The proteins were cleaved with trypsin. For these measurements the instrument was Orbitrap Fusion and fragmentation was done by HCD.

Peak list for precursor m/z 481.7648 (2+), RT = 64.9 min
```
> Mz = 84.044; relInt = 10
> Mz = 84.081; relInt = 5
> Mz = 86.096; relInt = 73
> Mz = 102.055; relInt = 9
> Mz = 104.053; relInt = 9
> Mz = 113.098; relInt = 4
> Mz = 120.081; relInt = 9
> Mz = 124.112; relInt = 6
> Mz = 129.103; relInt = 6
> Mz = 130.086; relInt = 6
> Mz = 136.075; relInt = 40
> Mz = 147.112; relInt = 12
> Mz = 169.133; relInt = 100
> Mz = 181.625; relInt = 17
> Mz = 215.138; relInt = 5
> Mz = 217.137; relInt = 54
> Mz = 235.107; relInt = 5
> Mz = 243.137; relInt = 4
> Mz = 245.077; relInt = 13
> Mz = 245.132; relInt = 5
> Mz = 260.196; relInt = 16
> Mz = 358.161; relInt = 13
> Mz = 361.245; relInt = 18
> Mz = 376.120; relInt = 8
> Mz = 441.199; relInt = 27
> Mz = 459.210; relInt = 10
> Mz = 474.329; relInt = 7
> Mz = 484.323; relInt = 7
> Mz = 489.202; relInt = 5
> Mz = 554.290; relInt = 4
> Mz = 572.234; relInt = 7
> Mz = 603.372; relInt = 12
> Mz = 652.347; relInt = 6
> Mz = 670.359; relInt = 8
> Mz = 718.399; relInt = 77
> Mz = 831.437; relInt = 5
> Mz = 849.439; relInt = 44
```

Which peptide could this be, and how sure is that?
{"LMDELTLK": "99%"}

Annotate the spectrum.
imm. E-H2O	84.044
imm. K-NH3	84.081
imm. L/I	86.096
imm. E	102.055
imm. M	104.053
y1-H2O	129.103
y1-NH3	130.086
y1	147.112
int. LT	215.138
a2	217.137
int. DE	245.077
b2	245.132
y2	260.196
int. DEL	358.161
y3	361.245
int. MDE	376.120
int. DELT	459.210
y4	474.329
b4	489.202
y5	603.372
y6	718.399
y7	849.439